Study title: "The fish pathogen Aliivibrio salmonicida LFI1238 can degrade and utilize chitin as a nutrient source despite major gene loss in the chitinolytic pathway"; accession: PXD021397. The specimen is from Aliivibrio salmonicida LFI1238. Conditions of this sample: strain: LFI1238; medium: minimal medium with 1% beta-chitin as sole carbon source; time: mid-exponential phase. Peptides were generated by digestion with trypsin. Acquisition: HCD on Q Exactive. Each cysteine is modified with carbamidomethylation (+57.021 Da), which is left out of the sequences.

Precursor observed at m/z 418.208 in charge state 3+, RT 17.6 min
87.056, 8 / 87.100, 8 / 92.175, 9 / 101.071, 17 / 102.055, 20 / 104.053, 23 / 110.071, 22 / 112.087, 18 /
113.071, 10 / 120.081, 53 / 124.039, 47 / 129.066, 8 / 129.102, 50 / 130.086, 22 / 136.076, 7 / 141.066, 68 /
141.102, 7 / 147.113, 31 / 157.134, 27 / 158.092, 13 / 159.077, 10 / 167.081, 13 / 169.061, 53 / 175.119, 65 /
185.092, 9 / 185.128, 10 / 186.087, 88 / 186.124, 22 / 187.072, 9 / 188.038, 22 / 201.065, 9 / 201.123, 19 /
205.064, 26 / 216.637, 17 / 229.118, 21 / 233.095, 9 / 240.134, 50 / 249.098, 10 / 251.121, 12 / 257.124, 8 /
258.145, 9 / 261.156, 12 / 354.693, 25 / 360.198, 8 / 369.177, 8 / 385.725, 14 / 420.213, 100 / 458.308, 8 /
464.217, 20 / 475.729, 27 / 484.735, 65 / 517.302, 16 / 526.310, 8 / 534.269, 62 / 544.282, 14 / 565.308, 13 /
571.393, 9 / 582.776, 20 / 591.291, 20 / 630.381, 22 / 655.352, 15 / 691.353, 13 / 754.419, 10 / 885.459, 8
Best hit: ANVEMFETRR
Chance of being right: 99%
Modified residues: none
Share of listed intensity explained: 51%
Bonds covered: 7 of 9
Species: Aliivibrio salmonicida
Residues the ladder does not order: F6-E7, T8-R9
Assignments: 87.056 imm(N), 102.055 imm(E), 104.053 imm(M), 112.087 imm(R-17), 120.081 imm(F), 158.092 a2, 169.061 b2-17, 175.119 y1, 186.087 b2, 201.123 VE-28 internal, 216.637 y3^2, 229.118 VE internal, 354.693 y5^2, 420.213 y6^2, 475.729 y7-18^2, 484.735 y7^2, 534.269 y8^2, 544.282 y4-17, 582.776 y9-17^2, 591.291 y9^2, 691.353 y5-17